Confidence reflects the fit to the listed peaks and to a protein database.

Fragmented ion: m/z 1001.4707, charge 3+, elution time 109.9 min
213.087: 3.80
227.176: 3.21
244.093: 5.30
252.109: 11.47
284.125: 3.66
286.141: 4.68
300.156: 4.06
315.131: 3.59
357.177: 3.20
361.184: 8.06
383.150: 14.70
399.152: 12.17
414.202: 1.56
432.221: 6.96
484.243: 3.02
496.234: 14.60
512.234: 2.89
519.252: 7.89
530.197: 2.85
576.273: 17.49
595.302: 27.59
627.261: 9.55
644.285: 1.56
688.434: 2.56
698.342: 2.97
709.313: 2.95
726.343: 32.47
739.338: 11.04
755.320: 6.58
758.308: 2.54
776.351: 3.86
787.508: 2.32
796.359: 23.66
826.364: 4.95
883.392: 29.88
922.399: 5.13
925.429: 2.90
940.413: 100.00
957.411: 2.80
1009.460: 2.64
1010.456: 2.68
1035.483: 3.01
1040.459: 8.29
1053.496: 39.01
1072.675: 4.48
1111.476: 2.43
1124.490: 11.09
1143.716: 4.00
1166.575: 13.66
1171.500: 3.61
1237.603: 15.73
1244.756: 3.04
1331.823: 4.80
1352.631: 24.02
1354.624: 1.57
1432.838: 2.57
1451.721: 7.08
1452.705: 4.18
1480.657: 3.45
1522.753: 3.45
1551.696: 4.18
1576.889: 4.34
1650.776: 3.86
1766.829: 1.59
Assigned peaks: internal PD = 213.09, internal DQ = 244.09, b2 = 252.11, internal PDA = 284.13, internal AVD = 286.14, internal ADL = 300.16, internal DQA = 315.13, internal LDQ = 357.18, y3 = 361.18, b3 = 383.15, internal PDAD = 399.15, internal DQAV = 414.20, y4 = 432.22, b4 = 496.23, internal PDADL = 512.23, y5 = 519.25, y6 = 576.27, b5 = 595.30, internal PDADLD = 627.26, b6-NH3 = 709.31, b6 = 726.34, y7 = 739.34, b14^2 = 776.35, y8 = 796.36, y9 = 883.39, y10-H2O = 922.40, y10 = 940.41, b9 = 1009.46, b9+i = 1010.46, y11-H2O = 1035.48, y11 = 1053.50, b10 = 1124.49, y12 = 1166.58, y15 = 1451.72, b13 = 1480.66, y16 = 1522.75, b14 = 1551.70, b15 = 1650.78
Top candidate: NHMIVMPDADLDQAVDALIGSGYGSAGER (confident, 99%)
Mods: none | Molecular formula: C126H200N36O45S2 | Cleavages seen: 20 of 28 | Stretches of unproven order: N1-H2, P7-A9, L11-Q13, D16-A17, G27-R29
Likely also present: LLAEGSTSTAATLVITSLVR [z=2] - b2 = 227.18, y6 = 688.43, y7 = 787.51, y10 = 1072.68, y11 = 1143.72, y12 = 1244.76, y14 = 1432.84, y16 = 1576.89

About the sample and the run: Sample source (organism): Microbacterium sp. Peptides were produced with trypsin as the protease. Analysis was carried out on Q Exactive HF.